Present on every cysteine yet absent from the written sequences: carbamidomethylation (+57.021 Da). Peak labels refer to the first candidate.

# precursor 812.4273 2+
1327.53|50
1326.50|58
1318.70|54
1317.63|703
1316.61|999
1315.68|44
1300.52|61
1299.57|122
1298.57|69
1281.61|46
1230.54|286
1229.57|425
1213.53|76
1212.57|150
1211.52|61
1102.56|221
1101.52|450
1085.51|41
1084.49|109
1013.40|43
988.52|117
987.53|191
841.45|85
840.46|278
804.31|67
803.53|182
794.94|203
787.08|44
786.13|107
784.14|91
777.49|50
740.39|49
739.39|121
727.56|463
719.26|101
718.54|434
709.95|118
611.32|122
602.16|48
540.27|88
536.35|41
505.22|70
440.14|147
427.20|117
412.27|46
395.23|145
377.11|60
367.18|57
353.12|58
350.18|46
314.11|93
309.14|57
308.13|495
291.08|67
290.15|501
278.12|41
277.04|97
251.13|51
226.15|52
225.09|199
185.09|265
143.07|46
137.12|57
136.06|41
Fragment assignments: 143.07 a2, 185.09 y1, 290.15 b3-H2O, 308.13 b3, 314.11 y2, 367.18 a4, 377.11 b4-H2O, 395.23 b4, 427.20 y3, 505.22 b5-H2O, 540.27 y4, 611.32 y5, 718.54 y12-H2O++, 727.56 y12++, 739.39 y6, 740.39 y6 isotope, 784.14 y13++ or b7, 803.53 p-H2O++, 840.46 y7, 841.45 y7 isotope, 987.53 y8, 988.52 y8 isotope, 1013.40 b9, 1084.49 b10, 1085.51 b10 isotope, 1101.52 y9, 1102.56 y9 isotope, 1211.52 y10-H2O, 1212.57 y10-NH3, 1213.53 y10-NH3 isotope, 1229.57 y10, 1230.54 y10 isotope, 1298.57 y11-H2O, 1299.57 y11-NH3, 1300.52 y11-NH3 isotope, 1316.61 y11, 1317.63 y11 isotope
Hits:
* GLHSQNFTQALLER[Label:13C(6)15N(4)]: 0.99
Modified residues: a heavy SILAC label on R14 | Elemental formula: C64[13C]6H112N18[15N]4O22 | Theoretical neutral mass: 1622.8404 Da | From protein: Ribosomal biogenesis protein LAS1L (LAS1L, Q9Y4W2) | Position in protein: 388-401 | Organism: Homo sapiens | Precursor neutral mass: 1622.840 Da | Order taken from the database: G1-L2

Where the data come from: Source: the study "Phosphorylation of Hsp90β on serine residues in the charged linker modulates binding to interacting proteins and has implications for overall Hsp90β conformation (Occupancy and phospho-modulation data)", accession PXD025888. Source organism: Homo sapiens. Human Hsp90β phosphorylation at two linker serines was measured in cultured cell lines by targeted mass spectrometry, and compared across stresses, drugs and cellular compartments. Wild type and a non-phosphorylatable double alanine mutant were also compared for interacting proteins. Instrument for these spectra: Orbitrap Fusion. Fragment masses are of low resolution, good to about 0.5 m/z.